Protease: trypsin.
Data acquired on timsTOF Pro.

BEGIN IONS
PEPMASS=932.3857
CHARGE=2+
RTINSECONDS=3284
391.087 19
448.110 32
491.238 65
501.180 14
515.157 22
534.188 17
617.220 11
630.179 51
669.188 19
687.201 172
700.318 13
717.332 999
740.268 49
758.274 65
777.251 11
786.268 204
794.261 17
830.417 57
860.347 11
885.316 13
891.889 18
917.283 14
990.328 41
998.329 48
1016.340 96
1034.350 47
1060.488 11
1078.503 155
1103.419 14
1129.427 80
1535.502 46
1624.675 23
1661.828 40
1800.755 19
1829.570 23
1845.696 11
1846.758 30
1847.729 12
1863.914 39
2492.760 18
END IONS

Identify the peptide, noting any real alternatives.
[Gln->pyro-Glu]-QQC[Carbamidomethyl]DDGVM[Oxidation]TLPEC[Carbamidomethyl]VGR
Reliability: 0.99
Lower-ranked matches: -

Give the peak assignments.
491.238	y4+
717.332	y6+
830.417	y7+
1078.503	y9+
1624.675	y14+
515.157	b4+
630.179	b5+
687.201	b6+
786.268	b7+
1034.350	b9+
1060.488	y9-H2O+
669.188	b6-H2O+
1016.340	b9-H2O+
1129.427	b10-H2O+
758.274	a7+
391.087	int. C[Carbamidomethyl]DD
448.110	int. C[Carbamidomethyl]DDG

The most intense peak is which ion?
Identity of m/z 717.332: y6+ - the last 6 residues (PECVGR), charge 1+.

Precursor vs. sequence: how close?
The deviation from the calculated m/z of 932.3871 is -1.5 ppm.

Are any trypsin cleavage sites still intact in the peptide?
Missed cleavages: none.